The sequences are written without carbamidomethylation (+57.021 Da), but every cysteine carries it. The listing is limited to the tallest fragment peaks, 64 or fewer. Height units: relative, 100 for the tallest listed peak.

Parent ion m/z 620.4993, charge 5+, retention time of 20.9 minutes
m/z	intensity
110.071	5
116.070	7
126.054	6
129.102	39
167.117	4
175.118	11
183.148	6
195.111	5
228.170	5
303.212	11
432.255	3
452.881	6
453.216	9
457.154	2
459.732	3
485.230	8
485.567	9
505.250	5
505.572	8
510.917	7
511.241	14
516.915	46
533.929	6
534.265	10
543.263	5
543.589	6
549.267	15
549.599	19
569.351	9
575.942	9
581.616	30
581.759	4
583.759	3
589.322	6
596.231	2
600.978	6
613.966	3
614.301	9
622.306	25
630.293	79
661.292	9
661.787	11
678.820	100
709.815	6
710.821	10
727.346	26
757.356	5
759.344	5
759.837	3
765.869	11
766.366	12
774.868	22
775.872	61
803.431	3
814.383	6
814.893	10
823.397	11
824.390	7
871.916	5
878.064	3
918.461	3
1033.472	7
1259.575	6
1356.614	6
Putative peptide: KVIQWCTHHKDDPPPPEDDENKEKR
Confidence in the match: very high, 99%
Mods: only the fixed ones
Chemical formula: C133H204N40O44S
Monoisotopic mass: 3097.4676 Da
Bonds covered: 10 of 24
Observed mass: 3097.460 Da
Order taken from the database: K1-V2, I3-D12, P16-D18, E20-K22
Fragment assignments:
mz,ion
110.071,immonium H
167.117,int(PP-28)
175.118,y1
195.111,int(PP)
228.170,b2
303.212,y2
432.255,y3
452.881,y11^3+
453.216,y11^3+ isotope
457.154,int(PEDD)
459.732,y7^2+
485.230,y12^3+
485.567,y12^3+ isotope
516.915,b12^3+
549.267,b13^3+
549.599,b13^3+ isotope
581.616,b14^3+
613.966,b15^3+
630.293,y10^2+
678.820,y11^2+
727.346,y12^2+
765.869,b12-18^2+
766.366,b12-18^2+ isotope
774.868,b12^2+
775.872,y13^2+
803.431,y6
814.383,b13-18^2+
823.397,b13^2+
824.390,y14-18^2+
871.916,b14^2+
918.461,y7
1259.575,y10

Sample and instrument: The specimen is from Homo sapiens. Digestion: trypsin. Acquired with HCD fragmentation.